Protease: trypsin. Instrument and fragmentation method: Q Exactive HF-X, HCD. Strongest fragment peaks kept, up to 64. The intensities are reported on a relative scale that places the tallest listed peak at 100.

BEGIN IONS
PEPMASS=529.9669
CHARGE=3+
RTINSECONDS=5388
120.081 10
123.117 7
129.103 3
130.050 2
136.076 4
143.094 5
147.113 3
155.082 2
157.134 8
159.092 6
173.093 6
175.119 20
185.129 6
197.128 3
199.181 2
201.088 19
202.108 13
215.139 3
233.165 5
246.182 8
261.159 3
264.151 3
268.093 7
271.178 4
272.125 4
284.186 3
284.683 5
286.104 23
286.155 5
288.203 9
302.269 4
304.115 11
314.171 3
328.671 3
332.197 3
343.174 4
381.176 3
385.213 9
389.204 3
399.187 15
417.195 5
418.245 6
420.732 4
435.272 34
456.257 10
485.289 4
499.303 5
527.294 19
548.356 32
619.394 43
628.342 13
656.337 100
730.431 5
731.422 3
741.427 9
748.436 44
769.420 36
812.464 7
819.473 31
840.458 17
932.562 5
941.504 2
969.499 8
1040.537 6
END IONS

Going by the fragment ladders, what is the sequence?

The precursor's neutral mass is 1586.879 Da, given m/z 529.9669 and charge 3+.

With water plus a proton (19.018) as the starting point, the y ladder from the C-terminus reads:
y1 175.119: +156.101 = R
y2 288.203: +113.084 = L/I
y3 435.272: +147.069 = F
y4 548.356: +113.084 = L/I
y5 619.394: +71.038 = A
y6 748.436: +129.042 = E
y7 819.473: +71.037 = A
y8 932.562: +113.089 = L/I
MH+ exceeds the last y ion by 655.32, corresponding to unidentified residues

Reading the b ions from the N-terminus, with a proton (1.007) as the start:
b 343.174: +342.167 = a gap (could be R + W, in either order)
b 456.257: +113.083 = L/I
b 527.294: +71.037 = A
b 656.337: +129.043 = E
b 769.420: +113.083 = L/I
b 840.458: +71.038 = A
b 969.499: +129.041 = E
b 1040.537: +71.038 = A

These singly charged ions give only part of the sequence: [342.167]LAELAEALFLR. L = Leu or Ile.

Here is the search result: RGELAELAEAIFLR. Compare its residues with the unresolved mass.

- RGE: calculated 342.165, observed 342.167
Whole peptide: calculated 1586.878 Da, measured 1586.879.

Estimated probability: 99%
Fragment assignments: [(656.34, "b6"), (748.44, "y6"), (619.39, "y5"), (769.42, "b7"), (435.27, "y3"), (548.36, "y4"), (819.47, "y7"), (175.12, "y1"), (527.29, "b5"), (201.09, "internal AE"), (840.46, "b8"), (628.34, "a6"), (120.08, "immonium F"), (456.26, "b4"), (288.20, "y2"), (741.43, "a7"), (385.21, "b7 2+"), (969.50, "b9"), (157.13, "internal LA-CO"), (812.46, "a8"), (185.13, "internal LA"), (173.09, "internal AE-CO"), (1040.54, "b10"), (418.25, "y3-NH3"), (233.17, "internal IF-CO"), (932.56, "y8"), (730.43, "y6-H2O"), (499.30, "a5"), (271.18, "y2-NH3"), (420.73, "b8 2+"), (343.17, "b3"), (272.13, "internal AEA"), (328.67, "b6 2+"), (264.15, "b5 2+"), (261.16, "internal IF"), (314.17, "internal ELA"), (332.20, "internal AIF"), (941.50, "a9")]